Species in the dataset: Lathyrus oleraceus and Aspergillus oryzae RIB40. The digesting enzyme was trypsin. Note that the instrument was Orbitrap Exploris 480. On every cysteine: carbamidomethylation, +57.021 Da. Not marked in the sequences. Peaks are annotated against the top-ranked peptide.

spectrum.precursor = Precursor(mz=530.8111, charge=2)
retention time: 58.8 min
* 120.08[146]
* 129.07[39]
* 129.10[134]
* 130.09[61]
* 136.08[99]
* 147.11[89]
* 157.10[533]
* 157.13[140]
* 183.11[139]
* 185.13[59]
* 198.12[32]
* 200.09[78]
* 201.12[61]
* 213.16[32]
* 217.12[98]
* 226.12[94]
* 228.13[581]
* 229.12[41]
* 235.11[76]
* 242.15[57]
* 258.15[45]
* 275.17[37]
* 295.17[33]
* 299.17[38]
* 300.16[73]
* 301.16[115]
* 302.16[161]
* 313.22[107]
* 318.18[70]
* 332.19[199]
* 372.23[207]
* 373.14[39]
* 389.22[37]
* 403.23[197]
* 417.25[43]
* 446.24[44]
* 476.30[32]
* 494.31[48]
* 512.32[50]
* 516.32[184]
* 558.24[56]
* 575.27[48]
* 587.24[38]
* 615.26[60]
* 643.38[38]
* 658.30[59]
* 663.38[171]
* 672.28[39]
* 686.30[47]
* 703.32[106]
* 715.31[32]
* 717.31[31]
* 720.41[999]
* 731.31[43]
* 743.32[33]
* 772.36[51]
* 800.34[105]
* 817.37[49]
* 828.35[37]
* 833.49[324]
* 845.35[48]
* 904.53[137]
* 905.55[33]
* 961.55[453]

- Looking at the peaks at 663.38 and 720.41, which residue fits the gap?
  They sit 57.03 apart, and that matches glycine (G) (residue mass 57.02).

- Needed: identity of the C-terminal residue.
  K, lysine.

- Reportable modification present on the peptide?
  None to report.

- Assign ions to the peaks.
  y1 +K 147.11, y2 +Q 275.17, y3 +G 332.19, y4 +A 403.23, y5 +L 516.32, y6 +F 663.38, y7 +G 720.41, y8 +L 833.49, y8++ 417.25, y9 +A 904.53, y10 +G 961.55, b2 +VG 157.10, b3 +A 228.13, y1-NH3 130.09, y2-NH3 258.15, a2 129.10, int. GA 129.07, int. AL-CO 157.13, int. AL 185.13, int. GAL 242.15, int. GALG 299.17, int. LGF 318.18, int. ALGF 389.22, F immonium 120.08

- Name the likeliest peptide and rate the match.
  1. VGALGFLAGQK, 99%